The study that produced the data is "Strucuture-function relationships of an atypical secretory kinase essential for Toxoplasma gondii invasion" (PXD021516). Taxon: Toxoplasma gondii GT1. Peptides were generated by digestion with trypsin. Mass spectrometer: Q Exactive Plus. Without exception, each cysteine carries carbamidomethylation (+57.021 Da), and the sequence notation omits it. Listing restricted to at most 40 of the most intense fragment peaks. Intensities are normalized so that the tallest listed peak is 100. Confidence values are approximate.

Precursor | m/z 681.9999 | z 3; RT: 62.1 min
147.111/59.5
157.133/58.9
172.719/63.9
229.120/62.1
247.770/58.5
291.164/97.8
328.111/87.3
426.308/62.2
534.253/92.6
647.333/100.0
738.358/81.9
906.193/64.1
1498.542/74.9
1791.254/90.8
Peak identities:
147.11: y1
291.16: y3
328.11: internal-PDD
534.25: y5
647.33: y6
Ranked matches:
#1 AADLDLPDDLATWLQDSGK: tentative, 60%
Neutral mass: 2042.978 Da